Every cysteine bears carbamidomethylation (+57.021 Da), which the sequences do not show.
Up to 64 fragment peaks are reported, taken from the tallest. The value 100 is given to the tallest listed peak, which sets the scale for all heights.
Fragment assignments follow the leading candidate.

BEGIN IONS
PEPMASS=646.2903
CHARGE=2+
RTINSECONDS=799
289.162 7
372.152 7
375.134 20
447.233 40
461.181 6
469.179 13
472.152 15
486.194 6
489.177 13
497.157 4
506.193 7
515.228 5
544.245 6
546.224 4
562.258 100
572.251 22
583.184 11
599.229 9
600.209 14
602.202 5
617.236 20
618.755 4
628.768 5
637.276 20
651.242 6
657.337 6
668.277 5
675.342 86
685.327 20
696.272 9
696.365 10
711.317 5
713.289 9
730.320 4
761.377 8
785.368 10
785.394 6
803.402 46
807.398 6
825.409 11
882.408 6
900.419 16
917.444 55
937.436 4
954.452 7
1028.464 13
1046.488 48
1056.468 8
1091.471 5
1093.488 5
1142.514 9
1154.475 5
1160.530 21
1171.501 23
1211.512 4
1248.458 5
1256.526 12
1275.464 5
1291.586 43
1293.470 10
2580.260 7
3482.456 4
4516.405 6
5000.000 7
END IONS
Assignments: y_2 289.162, y_4 447.233, y_5 562.258, y_6 675.342, y_7 803.402, y_8 917.444, y_9 1046.488, y_10 1160.530, b_3 375.134, b_4 489.177, b_5 617.236, b_6 730.320, y_5-H2O 544.245, y_6-H2O 657.337, y_7-H2O 785.394, y_8-NH3 900.419, y_10-H2O 1142.514, y_10-NH3²⁺ 572.251, b_4-NH3 472.152, b_5-H2O 599.229, b_5-NH3 600.209, b_6-NH3 713.289, a_4 461.181, internal ENQ 372.152, internal NENQ 486.194
First choice: MNENQIDGTNR 0.99
Calculated mass: 1290.5623 Da
Precursor error: +2.9 ppm
Backbone bonds with an ion: 8 of 10
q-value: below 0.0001

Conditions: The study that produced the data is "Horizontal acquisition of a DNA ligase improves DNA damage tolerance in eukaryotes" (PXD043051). The sample comes from Adineta vaga. Conditions of this sample: material: whole animal soluble protein extract. Digestion: trypsin. Spectra from timsTOF Pro.